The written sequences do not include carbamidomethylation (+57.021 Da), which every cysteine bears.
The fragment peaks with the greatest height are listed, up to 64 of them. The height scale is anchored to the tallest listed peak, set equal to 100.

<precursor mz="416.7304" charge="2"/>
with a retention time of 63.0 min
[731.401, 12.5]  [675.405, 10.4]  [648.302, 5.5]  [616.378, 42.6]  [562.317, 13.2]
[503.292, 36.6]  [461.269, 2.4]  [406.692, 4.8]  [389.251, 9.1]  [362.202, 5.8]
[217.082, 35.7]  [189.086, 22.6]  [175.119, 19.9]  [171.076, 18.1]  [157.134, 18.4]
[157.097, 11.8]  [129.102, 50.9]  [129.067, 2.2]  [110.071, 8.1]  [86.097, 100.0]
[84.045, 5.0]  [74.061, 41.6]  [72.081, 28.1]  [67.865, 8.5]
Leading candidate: TDLNTLR
Match probability: 50%
Lower-ranked matches: TDINTLR (prob. 50%)
These differ only by I and L, which have the same mass.
Neutral mass: 831.446 Da
Ion assignments (top candidate): a1 at 74.061 | Imm-L/I at 86.097 | y1 at 175.119 | a2 at 189.086 | b2 at 217.082 | y3 at 389.251 | y4 at 503.292 | y5 at 616.378 | y6 at 731.401

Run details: The biological material was derived from Pseudomonas putida KT2440. Recorded for this sample: strain: PaW85 (KT2440 isogenic); material: whole cells; genotype: wild type; medium: M9 glucose + casamino acids; time: mid-log phase. The proteins had been digested by trypsin. The mass spectrometer was LTQ Orbitrap XL.